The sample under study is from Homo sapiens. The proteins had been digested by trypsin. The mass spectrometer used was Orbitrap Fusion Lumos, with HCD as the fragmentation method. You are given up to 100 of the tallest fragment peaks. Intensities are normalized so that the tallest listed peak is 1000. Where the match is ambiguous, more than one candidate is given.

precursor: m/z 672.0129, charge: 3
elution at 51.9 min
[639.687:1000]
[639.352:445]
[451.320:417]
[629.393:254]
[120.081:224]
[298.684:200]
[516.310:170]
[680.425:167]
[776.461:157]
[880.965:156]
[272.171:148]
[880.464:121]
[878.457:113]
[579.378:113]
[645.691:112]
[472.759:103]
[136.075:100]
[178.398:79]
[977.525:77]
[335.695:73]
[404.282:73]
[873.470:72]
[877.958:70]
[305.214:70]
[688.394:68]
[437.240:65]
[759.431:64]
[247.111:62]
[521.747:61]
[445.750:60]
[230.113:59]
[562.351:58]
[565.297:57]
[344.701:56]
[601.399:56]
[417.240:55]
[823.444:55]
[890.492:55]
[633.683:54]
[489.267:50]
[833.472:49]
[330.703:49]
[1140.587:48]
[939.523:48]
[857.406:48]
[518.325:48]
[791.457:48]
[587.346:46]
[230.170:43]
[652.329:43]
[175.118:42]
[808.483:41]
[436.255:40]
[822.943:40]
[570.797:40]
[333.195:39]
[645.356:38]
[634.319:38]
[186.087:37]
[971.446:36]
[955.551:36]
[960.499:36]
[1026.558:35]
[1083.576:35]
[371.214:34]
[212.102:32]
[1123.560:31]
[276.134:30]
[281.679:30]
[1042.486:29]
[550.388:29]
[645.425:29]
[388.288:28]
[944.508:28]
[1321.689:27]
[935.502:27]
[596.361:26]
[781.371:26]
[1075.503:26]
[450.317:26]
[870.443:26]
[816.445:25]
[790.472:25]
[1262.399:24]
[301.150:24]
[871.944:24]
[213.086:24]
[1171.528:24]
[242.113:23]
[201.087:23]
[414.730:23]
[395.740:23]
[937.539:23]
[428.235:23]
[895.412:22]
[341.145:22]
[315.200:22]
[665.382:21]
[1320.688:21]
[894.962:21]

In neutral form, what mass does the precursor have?
2013.017 Da. Working: subtract the proton mass 1.00728 from the m/z, then multiply by 3.

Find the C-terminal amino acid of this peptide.
It is arginine (R).

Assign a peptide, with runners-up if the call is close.
1) (tmtpro)-PNIFYSGPAS(ph)PARPR (0.99)

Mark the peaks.
imm(F) 120.081; imm(Y) 136.075; y(1) 175.118; int SGP 242.113; y(2) 272.171; y(5)²⁺ 298.684; whole tag 305.214; y(6)-H3PO4²⁺ 333.195; y(8)-H3PO4²⁺ 417.240; y(9)-H3PO4²⁺ 445.750; y(10)-H3PO4²⁺ 489.267; b(2) 516.310; y(11)-H3PO4²⁺ 570.797; y(5) 596.361; a(3) 601.399; b(3) 629.393; p-H3PO4³⁺ 639.352; p-H3PO4³⁺ iso1 639.687; y(6)-H3PO4 665.382; b(4)-NH3 759.431; b(4) 776.461; b(13)-H3PO4²⁺ 822.943; b(13)-H3PO4²⁺ iso1 823.444; y(8)-H3PO4 833.472; y(9)-H3PO4 890.492; b(5) 939.523; y(9)-NH3 971.446; y(10)-H3PO4 977.525; b(6) 1026.558; y(10) 1075.503; b(7) 1083.576; y(11)-H3PO4 1140.587; b(10)-H3PO4 1320.688; b(10)-H3PO4 iso1 1321.689

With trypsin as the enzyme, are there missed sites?
None were missed.

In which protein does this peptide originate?
ATPase family AAA domain-containing protein 2 (ATAD2, Q6PL18), residues 318 to 332.

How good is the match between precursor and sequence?
Referenced to the computed m/z of 672.0125, the error is +0.5 ppm.

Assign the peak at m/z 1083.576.
m/z 1083.576 is identified as b(7), representing the first 7 residues (PNIFYSG), charge 1+.